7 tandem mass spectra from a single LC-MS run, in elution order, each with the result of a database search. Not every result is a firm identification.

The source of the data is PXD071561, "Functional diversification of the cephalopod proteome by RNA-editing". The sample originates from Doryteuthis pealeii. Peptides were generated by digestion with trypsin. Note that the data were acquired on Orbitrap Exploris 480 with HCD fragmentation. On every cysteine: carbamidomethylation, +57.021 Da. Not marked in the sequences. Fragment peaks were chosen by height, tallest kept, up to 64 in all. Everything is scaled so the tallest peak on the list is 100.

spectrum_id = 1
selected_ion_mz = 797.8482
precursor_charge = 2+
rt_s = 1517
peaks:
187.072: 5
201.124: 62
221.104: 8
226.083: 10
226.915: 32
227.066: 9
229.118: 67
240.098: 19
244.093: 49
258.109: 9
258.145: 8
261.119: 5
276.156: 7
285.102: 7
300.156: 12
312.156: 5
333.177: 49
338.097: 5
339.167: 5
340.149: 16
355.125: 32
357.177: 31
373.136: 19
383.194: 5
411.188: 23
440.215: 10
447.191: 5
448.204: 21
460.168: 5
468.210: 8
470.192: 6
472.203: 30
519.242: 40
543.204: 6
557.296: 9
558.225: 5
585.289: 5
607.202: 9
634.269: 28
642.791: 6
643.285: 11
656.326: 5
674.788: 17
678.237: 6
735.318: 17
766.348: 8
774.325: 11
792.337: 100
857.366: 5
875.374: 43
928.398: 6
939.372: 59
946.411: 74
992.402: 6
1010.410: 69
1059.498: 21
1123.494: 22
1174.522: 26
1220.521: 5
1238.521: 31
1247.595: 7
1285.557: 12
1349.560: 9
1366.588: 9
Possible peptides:
#1 VEQDLAM[Oxidation]GTDADGEK, very high
Formula: C63H103N17O29S; Share of listed intensity explained: 83%; Bonds covered: 12 of 14; Measured neutral mass: 1593.682 Da; Stretches of unproven order: V1-E2, E14-K15
Ion assignments:
276.156 y2
333.177 y3
448.204 y4
519.242 y5
634.269 y6
735.318 y7
792.337 y8
939.372 y9
470.192 y9++
1010.410 y10
1123.494 y11
1238.521 y12
1366.588 y13
229.118 b2
357.177 b3
472.203 b4
585.289 b5
656.326 b6
258.145 y2-H2O
774.325 y8-H2O
875.374 y9-CH4SO
946.411 y10-CH4SO
992.402 y10-H2O
1059.498 y11-CH4SO
1174.522 y12-CH4SO
1220.521 y12-H2O
1349.560 y13-NH3
674.788 y13-H2O++
339.167 b3-H2O
340.149 b3-NH3
201.124 a2
557.296 a5
187.072 int DA
240.098 int EQ-H2O
244.093 int QD
258.109 int EQ
300.156 int DLA
355.125 int EQD-H2O
373.136 int EQD
447.191 int DLAM[Oxidation]

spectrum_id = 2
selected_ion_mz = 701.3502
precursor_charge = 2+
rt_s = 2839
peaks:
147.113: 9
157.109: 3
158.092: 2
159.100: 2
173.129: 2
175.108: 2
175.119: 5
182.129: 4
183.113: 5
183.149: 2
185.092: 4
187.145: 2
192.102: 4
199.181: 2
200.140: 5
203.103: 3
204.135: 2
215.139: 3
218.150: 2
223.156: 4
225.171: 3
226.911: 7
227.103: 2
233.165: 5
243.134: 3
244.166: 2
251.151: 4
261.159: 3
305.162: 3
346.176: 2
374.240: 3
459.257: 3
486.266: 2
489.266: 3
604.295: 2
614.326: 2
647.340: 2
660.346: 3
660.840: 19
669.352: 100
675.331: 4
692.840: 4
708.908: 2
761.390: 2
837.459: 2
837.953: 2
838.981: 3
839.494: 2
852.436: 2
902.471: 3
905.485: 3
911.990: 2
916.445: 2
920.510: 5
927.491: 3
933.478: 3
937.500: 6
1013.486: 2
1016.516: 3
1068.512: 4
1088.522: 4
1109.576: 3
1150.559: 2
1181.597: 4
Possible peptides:
#1 RISEQFTAM[Oxidation]FR, moderate
Measured neutral mass: 1400.686 Da
Ion assignments:
175.119 y1
486.266 b4
614.326 b5
761.390 b6
933.478 b8
157.109 y1-H2O
158.092 y1-NH3
305.162 y2-NH3
852.436 y7-CH4SO
1068.512 y9-CH4SO
1181.597 y10-CH4SO
1016.516 b9-CH4SO
905.485 a8
669.352 precursor-CH4SO++
692.840 precursor-NH3++

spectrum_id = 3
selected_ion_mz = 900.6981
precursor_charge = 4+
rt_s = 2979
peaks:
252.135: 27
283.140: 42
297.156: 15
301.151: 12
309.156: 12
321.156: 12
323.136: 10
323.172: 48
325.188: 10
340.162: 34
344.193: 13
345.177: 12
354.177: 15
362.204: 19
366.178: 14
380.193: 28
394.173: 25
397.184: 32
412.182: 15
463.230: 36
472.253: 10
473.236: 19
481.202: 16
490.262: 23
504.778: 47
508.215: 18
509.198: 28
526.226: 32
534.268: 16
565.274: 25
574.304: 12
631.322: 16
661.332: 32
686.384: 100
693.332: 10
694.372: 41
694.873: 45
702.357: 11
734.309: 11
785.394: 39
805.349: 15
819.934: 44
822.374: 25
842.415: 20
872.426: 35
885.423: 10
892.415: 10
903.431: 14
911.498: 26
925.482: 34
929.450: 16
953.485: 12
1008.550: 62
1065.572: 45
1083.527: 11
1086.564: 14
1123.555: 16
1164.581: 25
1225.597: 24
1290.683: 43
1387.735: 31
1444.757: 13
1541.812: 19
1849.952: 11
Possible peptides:
#1 [Acetyl]-SGPQNPQAGPGGPPSGPPQPGGPPGPPQGPPQPVQQSK, high
Formula: C157H239N47O51; Share of listed intensity explained: 76%; Bonds covered: 16 of 37; Measured neutral mass: 3598.763 Da; Stretches of unproven order: S1-Q4, P6-A8, G9-G16, P17-Q19, P20-G22, P27-Q28, P31-Q32, P33-V34, Q36-K38
Ion assignments:
362.204 y3
490.262 y4
686.384 y6
911.498 y8
1008.550 y9
504.778 y9++
1065.572 y10
1290.683 y12
1387.735 y13
694.372 y13++
1444.757 y14
1541.812 y15
819.934 y16++
1849.952 y19
925.482 y19++
1086.564 y22++
412.182 b4
526.226 b5
822.374 b8
344.193 y3-H2O
345.177 y3-NH3
472.253 y4-H2O
473.236 y4-NH3
394.173 b4-H2O
508.215 b5-H2O
509.198 b5-NH3
734.309 b7-NH3
805.349 b8-NH3
252.135 int GPP
283.140 int GPQ
297.156 int PQA
309.156 int PGGP
323.172 int PPQ
325.188 int QPV
340.162 int PQN
354.177 int PQAG
380.193 int GPPQ
397.184 int GPQN
463.230 int PGGPPG
534.268 int PPQPGG
565.274 int PQNPQ
574.304 int PPGPPQ
694.873 y13++ 13C

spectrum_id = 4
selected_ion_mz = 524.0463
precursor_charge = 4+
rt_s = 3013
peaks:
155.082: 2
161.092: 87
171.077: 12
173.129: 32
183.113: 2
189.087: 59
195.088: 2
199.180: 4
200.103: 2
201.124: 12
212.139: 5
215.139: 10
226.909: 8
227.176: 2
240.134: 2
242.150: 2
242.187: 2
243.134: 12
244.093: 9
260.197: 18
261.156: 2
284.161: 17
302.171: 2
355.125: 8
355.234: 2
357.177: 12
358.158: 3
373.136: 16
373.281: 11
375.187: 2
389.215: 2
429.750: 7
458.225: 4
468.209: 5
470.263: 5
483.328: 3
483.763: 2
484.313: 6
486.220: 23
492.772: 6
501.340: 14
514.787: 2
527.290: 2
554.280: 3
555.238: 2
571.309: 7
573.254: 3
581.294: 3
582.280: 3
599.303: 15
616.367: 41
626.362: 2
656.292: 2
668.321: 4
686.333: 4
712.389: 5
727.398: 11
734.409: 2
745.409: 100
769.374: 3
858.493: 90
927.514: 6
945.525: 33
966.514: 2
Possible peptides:
#1 AGAAAKGVPLYRHIADLAGNK, high
Formula: C93H153N29O26; Share of listed intensity explained: 1%; Bonds covered: 5 of 20; Measured neutral mass: 2092.156 Da; Stretches of unproven order: A1-A3, A4-G7, P9-L17, A18-G19, N20-K21
Ion assignments:
261.156 y2
389.215 y4
734.409 y13++
200.103 b3
527.290 b7
626.362 b8

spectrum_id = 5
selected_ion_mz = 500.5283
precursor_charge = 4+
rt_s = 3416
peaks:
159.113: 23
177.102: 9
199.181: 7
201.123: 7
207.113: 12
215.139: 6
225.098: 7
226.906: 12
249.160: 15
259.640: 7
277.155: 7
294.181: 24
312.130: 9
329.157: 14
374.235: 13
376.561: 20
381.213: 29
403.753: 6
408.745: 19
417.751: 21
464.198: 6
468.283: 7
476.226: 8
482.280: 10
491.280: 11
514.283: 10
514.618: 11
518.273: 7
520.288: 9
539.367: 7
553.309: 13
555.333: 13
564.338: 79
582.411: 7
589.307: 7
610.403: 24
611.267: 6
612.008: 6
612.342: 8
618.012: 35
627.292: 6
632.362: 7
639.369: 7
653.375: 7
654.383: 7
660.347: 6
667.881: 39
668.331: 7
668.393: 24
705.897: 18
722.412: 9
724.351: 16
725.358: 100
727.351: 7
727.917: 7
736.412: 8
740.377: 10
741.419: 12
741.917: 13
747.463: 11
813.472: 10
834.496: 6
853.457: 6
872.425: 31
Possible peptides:
#1 FGDRIPADIRVVAAHSFK, very high
Formula: C91H143N27O24; Share of listed intensity explained: 40%; Bonds covered: 9 of 17; Measured neutral mass: 1998.084 Da; Stretches of unproven order: G2-R4, P6-D8, I9-V12, F17-K18
Ion assignments:
294.181 y2
381.213 y3
518.273 y4
259.640 y4++
660.347 y6
564.338 y10++
376.561 y10+++
618.012 y17+++
476.226 b4
589.307 b5
872.425 b8
705.897 b13++
741.419 b14++
853.457 b16++
277.155 y2-NH3
555.333 y10-H2O++
740.377 b7-NH3
177.102 a2
329.157 int GDR
553.309 int PADIR
741.917 b14++ 13C

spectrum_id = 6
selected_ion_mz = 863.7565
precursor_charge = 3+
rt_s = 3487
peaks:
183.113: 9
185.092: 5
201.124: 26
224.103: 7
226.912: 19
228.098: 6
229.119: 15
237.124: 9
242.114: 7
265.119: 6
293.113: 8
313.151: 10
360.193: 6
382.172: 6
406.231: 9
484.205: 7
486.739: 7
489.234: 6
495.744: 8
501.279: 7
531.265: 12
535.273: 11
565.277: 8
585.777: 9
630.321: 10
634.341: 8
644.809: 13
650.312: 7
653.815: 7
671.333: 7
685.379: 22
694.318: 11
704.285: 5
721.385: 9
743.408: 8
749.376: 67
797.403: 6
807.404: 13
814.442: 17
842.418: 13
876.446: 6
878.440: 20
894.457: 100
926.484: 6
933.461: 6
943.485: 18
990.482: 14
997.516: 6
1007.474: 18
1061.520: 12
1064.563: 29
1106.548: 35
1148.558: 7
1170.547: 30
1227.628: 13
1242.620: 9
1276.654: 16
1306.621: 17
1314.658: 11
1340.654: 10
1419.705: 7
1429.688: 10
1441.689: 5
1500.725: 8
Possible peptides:
#1 GM[Oxidation]FRAAVPSGASTGIYEALEM[Oxidation]RDK, very high
Formula: C110H177N31O37S2; Share of listed intensity explained: 59%; Bonds covered: 14 of 23; Measured neutral mass: 2588.248 Da; Stretches of unproven order: G1-A6, P8-S9, M21-K24
Ion assignments:
565.277 y4
694.318 y5
807.404 y6
878.440 y7
1007.474 y8
1170.547 y9
585.777 y9++
1340.654 y11
1441.689 y12
650.312 b6
749.376 b7
933.461 b9
990.482 b10
495.744 b10++
1061.520 b11
531.265 b11++
1148.558 b12
1306.621 b14
653.815 b14++
1419.705 b15
501.279 y4-CH4SO
630.321 y5-CH4SO
743.408 y6-CH4SO
814.442 y7-CH4SO
943.485 y8-CH4SO
1106.548 y9-CH4SO
1276.654 y11-CH4SO
685.379 b7-CH4SO
926.484 b10-CH4SO
486.739 b10-H2O++
997.516 b11-CH4SO
1242.620 b14-CH4SO
644.809 b14-H2O++
721.385 a7
842.418 precursor-CH4SO+++
224.103 int PSG-H2O
242.114 int PSG
313.151 int PSGA

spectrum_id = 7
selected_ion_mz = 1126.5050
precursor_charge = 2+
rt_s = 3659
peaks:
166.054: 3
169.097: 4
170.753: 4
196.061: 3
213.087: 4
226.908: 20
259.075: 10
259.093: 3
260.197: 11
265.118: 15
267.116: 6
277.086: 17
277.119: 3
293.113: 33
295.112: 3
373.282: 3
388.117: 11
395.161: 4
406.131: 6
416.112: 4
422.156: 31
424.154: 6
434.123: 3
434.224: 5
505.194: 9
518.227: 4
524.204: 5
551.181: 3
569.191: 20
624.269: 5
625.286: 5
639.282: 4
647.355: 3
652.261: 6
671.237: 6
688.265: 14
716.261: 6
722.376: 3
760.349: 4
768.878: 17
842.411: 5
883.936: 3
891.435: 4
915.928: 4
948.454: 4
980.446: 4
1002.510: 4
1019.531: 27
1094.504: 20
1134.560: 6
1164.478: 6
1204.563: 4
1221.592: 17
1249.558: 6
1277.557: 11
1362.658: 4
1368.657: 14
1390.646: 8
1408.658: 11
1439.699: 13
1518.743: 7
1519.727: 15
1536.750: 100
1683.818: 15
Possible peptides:
#1 YEEM[Oxidation]FPAFSDSRECNLLK, very high
Formula: C98H146N24O33S2; Share of listed intensity explained: 78%; Bonds covered: 12 of 17; Measured neutral mass: 2250.995 Da; Stretches of unproven order: Y1-E2, S11-E13, C14-N15, L17-K18
Ion assignments:
260.197 y2
373.282 y3
647.355 y5
1019.531 y8
1134.560 y9
1221.592 y10
1368.657 y11
1439.699 y12
1536.750 y13
768.878 y13++
1683.818 y14
842.411 y14++
915.928 y15++
980.446 y16++
293.113 b2
422.156 b3
569.191 b4
716.261 b5
1002.510 y8-NH3
1204.563 y10-NH3
1518.743 y13-H2O
1519.727 y13-NH3
883.936 y15-CH4SO++
948.454 y16-CH4SO++
505.194 b4-CH4SO
551.181 b4-H2O
652.261 b5-CH4SO
265.118 a2
688.265 a5
1094.504 precursor-CH4SO++
169.097 int PA
259.075 int EM[Oxidation]-H2O
259.093 int EE
267.116 int M[Oxidation]F-CO
277.086 int EM[Oxidation]
295.112 int M[Oxidation]F
388.117 int EEM[Oxidation]-H2O
406.131 int EEM[Oxidation]
424.154 int EM[Oxidation]F
518.227 int PAFSD